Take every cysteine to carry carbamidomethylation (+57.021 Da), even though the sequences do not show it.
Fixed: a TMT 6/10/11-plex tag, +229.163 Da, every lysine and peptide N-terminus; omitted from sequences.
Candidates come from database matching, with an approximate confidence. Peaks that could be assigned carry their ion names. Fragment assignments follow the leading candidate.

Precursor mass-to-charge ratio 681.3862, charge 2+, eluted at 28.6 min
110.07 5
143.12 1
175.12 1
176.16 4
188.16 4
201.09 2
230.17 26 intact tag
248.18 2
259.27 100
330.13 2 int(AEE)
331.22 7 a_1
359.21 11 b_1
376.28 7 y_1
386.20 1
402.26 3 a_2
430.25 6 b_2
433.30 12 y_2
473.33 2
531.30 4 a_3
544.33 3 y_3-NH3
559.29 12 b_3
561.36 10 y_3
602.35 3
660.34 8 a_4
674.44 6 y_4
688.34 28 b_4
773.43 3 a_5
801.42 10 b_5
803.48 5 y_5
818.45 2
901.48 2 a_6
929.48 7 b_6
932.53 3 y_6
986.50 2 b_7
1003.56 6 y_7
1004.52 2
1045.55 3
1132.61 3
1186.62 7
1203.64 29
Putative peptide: EAEEIQGK - secure
Modifications: only the fixed ones; Chemical formula: C53[13C]8H102N12[15N]2O20; Calculated monoisotopic mass: 1360.7604 Da; Precursor error: -1.9 ppm; Explained intensity: 52%; Order not shown by the fragments: none

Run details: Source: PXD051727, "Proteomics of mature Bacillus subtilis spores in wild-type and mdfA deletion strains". The sample was taken from Bacillus subtilis PY79. Experimental condition: strain: PY79; material: mature spores; extract: high pH reversed-phase peptide fraction; fraction: 1. Proteins were cut into peptides with trypsin. Data were collected on Orbitrap Fusion.